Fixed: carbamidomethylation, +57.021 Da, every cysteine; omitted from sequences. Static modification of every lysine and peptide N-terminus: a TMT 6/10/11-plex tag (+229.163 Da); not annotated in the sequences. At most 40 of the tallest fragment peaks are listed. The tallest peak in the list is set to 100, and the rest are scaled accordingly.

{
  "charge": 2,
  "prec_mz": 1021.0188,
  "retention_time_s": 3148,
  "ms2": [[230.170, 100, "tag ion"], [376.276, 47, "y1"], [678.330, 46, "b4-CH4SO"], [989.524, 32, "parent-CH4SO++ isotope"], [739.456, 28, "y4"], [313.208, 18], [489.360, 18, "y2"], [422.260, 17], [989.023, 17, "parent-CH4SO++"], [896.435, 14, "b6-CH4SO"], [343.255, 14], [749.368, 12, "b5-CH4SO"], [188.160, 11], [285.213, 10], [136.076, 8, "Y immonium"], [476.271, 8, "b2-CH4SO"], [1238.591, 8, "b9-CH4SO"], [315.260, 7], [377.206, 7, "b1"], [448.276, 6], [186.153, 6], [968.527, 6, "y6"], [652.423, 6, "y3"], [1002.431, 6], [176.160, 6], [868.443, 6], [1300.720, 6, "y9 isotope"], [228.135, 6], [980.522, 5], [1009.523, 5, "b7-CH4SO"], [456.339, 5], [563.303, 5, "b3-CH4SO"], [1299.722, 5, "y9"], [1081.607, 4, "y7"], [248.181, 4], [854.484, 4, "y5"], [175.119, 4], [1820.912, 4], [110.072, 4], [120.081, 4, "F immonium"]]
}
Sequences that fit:
* M[Oxidation]YSDAFLNDSYLK, probability 99%
Calculated monoisotopic mass: 2040.0280 Da; Matched intensity: 74%; Cleavages seen: 9 of 12; Residues whose order the peaks leave open: Y2-D4, A5-F6

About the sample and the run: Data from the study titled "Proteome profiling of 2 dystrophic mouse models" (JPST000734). The biological source of the sample is Mus musculus. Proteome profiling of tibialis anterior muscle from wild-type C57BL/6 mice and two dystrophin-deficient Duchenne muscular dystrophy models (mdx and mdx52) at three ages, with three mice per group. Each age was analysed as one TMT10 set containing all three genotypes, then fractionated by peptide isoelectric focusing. The protease here was trypsin. MS2 spectra: HCD, acquired on Q Exactive.